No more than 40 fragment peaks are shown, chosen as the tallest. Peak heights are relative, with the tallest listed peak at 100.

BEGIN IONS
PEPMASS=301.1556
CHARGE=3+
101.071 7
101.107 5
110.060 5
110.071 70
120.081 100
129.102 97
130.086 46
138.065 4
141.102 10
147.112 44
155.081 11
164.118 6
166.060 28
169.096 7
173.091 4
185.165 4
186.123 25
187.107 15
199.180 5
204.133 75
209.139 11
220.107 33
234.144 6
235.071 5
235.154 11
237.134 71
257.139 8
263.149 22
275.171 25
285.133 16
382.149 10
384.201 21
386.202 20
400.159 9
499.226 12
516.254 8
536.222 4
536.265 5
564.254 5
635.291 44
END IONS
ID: VHFDQAGK
ID confidence: 99%
PTMs: none
Share of listed intensity explained: 74%
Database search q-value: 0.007
From protein: 60S ribosomal protein L13 (DASC09_007020, A0AAV5QFH7)
Location: 24-31
Residues the ladder does not order: V1-H2
Identified fragments: 101.071 [immonium Q]; 101.107 [immonium K]; 110.071 [immonium H]; 120.081 [immonium F]; 129.102 [y1-H2O]; 130.086 [y1-NH3]; 147.112 [y1]; 186.123 [y2-H2O]; 187.107 [y2-NH3]; 204.133 [y2]; 209.139 [a2]; 237.134 [b2]; 257.139 [int(HF-CO)]; 275.171 [y3]; 285.133 [int(HF)]; 384.201 [b3]; 386.202 [y4-NH3]; 400.159 [int(HFD)]; 499.226 [b4]

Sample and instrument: In terms of species, the sample is from Saccharomycopsis capsularis. Recorded for this sample: strain: CBS5638; material: cells; treatment: sporulation; time: 24 days; medium: YM agar. The peptides result from digestion with trypsin. These spectra were measured on Q Exactive. Processing: isotope clusters collapsed and converted to charge 1; other peaks left as measured.